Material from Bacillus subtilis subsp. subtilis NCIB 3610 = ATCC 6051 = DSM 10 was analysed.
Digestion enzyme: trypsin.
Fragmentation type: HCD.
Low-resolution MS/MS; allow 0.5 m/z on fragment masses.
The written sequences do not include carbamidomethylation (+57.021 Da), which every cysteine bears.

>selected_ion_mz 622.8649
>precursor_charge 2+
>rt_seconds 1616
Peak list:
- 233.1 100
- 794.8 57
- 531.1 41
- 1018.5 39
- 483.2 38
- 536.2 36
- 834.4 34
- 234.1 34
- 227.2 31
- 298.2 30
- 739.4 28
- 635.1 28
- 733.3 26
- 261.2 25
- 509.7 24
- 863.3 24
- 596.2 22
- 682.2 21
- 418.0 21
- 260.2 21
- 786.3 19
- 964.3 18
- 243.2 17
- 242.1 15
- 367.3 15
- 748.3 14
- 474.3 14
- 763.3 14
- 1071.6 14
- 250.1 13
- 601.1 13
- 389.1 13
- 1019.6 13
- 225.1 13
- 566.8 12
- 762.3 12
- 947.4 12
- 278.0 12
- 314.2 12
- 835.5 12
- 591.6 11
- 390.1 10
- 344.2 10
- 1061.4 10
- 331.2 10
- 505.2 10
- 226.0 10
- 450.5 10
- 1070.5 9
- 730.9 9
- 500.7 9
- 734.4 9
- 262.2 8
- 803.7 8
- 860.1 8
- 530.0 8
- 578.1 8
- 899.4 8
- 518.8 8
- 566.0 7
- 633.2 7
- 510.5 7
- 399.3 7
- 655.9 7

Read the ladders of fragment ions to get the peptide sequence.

A neutral mass of 1243.715 Da follows from the precursor at m/z 622.8649 with charge 2+.

With water plus a proton (19.018) as the starting point, the y ladder from the C-terminus reads:
y? 483.2: +464.2 = an unresolved gap
y? 596.2: +113.0 = L/I
y? 733.3: +137.1 = H
y? 834.4: +101.1 = T
y? 947.4: +113.0 = L/I
y? 1018.5: +71.1 = A
Gap from the last y ion to MH+: 226.2 = a gap (could be E + P, or L/I + L/I, in either order)

Series: b; read from: N-terminus; start: a proton (1.007):
b2 227.2: +226.2 = a gap (could be E + P, or L/I + L/I, in either order)
b3 298.2: +71.0 = A
b? 762.3: +464.1 = an unresolved gap
b? 1070.5: +308.2 = an unresolved gap
Last b -> MH+ - H2O (whole peptide): 156.2 = R

Sequence with mass gaps: <226.2>ALTHL<308.2>R. L is written for L/I.

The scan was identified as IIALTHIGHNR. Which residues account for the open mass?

226.2 Da is II, whose residues add up to 226.168.
308.2 Da is GHN, whose residues add up to 308.123.
Total: 1243.715 Da calculated, 1243.715 Da from the precursor.

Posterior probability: 99%
Fragment assignments: 227.2 b2, 298.2 b3, 367.3 y6++, 474.3 y8++, 483.2 y4, 509.7 y9++, 536.2 b10++, 596.2 y5, 733.3 y6, 734.4 y6 13C, 762.3 b7, 834.4 y7, 835.5 y7 13C, 947.4 y8, 1018.5 y9, 1019.6 y9 13C, 1070.5 b10